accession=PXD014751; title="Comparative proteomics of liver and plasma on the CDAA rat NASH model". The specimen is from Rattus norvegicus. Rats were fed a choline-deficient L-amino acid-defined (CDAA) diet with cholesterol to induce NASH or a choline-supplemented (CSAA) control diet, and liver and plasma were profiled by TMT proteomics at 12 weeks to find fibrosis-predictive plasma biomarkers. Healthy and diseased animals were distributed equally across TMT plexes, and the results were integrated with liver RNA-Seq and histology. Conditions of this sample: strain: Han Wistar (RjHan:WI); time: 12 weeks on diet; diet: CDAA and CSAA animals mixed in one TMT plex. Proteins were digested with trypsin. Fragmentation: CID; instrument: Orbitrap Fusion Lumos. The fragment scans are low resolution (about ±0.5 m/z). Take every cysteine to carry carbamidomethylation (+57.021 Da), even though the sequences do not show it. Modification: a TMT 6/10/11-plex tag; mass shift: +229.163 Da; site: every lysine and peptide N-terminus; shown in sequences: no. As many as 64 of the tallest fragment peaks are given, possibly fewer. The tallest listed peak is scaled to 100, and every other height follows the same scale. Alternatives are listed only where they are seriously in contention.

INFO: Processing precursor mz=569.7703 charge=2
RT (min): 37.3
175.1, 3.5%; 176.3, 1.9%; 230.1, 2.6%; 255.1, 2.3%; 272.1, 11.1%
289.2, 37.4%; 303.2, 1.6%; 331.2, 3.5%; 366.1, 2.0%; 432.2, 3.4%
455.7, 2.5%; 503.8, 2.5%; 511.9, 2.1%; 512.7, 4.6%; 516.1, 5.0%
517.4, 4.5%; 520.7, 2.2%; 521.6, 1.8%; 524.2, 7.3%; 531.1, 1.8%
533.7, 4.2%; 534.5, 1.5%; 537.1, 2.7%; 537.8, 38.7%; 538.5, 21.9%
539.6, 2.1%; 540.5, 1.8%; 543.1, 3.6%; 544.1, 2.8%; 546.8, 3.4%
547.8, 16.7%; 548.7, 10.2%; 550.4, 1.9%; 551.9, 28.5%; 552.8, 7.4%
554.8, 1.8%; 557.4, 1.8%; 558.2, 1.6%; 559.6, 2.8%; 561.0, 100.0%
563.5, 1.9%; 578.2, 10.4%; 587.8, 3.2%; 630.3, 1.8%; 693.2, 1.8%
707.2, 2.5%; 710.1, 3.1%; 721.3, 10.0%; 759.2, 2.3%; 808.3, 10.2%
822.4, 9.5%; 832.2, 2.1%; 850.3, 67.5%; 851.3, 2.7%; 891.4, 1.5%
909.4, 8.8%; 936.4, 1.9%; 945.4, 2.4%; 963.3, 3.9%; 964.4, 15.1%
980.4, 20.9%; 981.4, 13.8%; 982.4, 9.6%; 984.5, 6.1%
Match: TTECENR, 0.99
Monoisotopic mass: 1137.5287 Da | Precursor error: -2.4 ppm | Share of listed intensity explained: 50% | Protein's organism: Rattus norvegicus | Specificity: one end was not made by the enzyme | Residues whose order the peaks leave open: none
Marked peaks: 175.1 y1+; 289.2 y2+; 578.2 y4+; 707.2 y5+; 808.3 y6+; 331.2 b1+; 432.2 b2+; 721.3 b4+; 850.3 b5+; 964.4 b6+; 272.1 y2-NH3+; 303.2 a1+; 822.4 a5+; 561.0 parent-H2O++; 851.3 b5+ isotope